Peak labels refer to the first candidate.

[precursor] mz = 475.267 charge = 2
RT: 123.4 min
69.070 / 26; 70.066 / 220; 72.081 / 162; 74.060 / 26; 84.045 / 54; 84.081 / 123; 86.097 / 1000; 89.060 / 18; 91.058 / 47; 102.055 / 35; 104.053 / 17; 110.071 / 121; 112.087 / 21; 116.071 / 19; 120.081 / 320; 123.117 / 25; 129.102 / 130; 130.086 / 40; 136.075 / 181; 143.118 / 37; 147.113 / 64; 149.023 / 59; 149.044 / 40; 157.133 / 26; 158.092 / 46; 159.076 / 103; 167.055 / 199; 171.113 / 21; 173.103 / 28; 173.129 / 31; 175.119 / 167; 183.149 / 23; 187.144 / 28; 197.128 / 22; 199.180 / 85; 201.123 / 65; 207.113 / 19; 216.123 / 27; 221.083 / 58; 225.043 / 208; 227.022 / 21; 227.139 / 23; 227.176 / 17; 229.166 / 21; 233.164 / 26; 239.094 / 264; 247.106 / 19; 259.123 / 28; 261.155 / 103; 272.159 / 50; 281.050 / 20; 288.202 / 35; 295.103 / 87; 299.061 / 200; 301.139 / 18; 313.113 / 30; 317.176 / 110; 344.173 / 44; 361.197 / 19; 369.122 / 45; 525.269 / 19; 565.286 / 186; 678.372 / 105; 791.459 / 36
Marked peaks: 175.119: y1 | 361.197: y2 | 565.286: y4 | 678.372: y5 | 791.459: y6 | 159.076: b2 | 272.159: b3 | 158.092: y1-NH3 | 344.173: y2-NH3 | 86.097: L/I immonium | 112.087: R-NH3 immonium | 120.081: F immonium
Potential peptides:
* SALLGFWR [0.99]
Chemical formula: C46H68N12O10; Monoisotopic mass: 948.5181 Da; Explained intensity: 38%; Bonds covered: 5 of 7; Precursor neutral mass: 948.519 Da; Residues the ladder does not order: S1-A2, G5-F6

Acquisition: Sample organism: Schistosoma mansoni. Sample conditions: material: male head; time: adult, 45 days after mouse infection; sex: male. enzyme=trypsin.